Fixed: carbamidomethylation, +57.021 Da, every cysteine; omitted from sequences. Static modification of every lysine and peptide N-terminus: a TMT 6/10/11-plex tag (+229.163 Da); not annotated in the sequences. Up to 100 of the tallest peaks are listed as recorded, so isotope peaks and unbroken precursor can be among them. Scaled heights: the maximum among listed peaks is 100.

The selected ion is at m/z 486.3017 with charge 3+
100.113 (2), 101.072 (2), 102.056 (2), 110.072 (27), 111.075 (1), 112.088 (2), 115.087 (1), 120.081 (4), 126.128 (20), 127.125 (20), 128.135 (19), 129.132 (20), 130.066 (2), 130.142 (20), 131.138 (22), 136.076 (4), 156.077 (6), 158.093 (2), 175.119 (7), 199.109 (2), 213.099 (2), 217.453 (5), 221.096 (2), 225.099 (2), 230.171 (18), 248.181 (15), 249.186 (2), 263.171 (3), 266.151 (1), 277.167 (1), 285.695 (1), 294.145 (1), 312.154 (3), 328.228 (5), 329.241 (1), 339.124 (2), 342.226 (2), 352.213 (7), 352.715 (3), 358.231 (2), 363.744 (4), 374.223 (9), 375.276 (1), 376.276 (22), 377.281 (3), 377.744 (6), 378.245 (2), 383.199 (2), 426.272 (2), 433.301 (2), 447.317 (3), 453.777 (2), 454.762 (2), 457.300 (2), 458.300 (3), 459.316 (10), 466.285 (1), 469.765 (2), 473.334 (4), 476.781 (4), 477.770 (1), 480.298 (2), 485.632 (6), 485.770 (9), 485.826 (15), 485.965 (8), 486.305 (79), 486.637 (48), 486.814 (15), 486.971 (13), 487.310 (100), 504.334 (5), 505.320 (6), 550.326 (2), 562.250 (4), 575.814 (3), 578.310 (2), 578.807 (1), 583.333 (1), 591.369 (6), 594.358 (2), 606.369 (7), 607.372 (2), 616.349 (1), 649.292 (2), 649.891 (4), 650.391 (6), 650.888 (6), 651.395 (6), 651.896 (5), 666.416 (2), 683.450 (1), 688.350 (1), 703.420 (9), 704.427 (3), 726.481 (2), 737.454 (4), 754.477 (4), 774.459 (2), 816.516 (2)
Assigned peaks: 376.276 (y(1) +K) | 505.320 (y(2) +E) | 606.369 (y(3) +T) | 703.420 (y(4) +P) | 352.213 (y(4)²⁺) | 774.459 (y(5) +A) | 683.450 (b(4)) | 342.226 (b(4)²⁺) | 754.477 (b(5) +A) | 377.744 (b(5)²⁺) | 426.272 (b(6)²⁺ +P) | 487.310 (y(2)-H2O) | 277.167 (b(3)-NH3²⁺) | 666.416 (b(4)-NH3) | 737.454 (b(5)-NH3) | 726.481 (a(5)) | 480.298 (precursor-H2O³⁺) | 486.305 (precursor³⁺) | 102.056 (immonium E) | 112.088 (immonium R-NH3) | 230.171 (intact tag) | 126.128 (tag reporter) | 127.125 (tag reporter) | 128.135 (tag reporter) | 129.132 (tag reporter) | 130.142 (tag reporter) | 131.138 (tag reporter) | 352.715 (y(4)²⁺ isotope) | 377.281 (y(1) isotope) | 378.245 (b(5)²⁺ isotope) | 486.637 (precursor³⁺ isotope) | 486.971 (precursor³⁺ 2nd isotope) | 607.372 (y(3) isotope) | 704.427 (y(4) isotope)
Proposed peptide: RSPLAPTEK (near certain, 99%)
Theoretical neutral mass: 1455.8815 Da; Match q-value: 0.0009; From protein: Lysophosphatidylglycerol acyltransferase 1 (Lpgat1, F1LTX8); Protein positions: 21-29; Species: Rattus norvegicus; Residues whose order the peaks leave open: R1-L4

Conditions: The sample is from Rattus norvegicus. Recorded for this sample: material: adenohypophysis; multiplexed conditions: negative control and GnRH (gonadorelin) treated. Protease: trypsin. Precursors were fragmented using HCD; instrument: Q Exactive HF.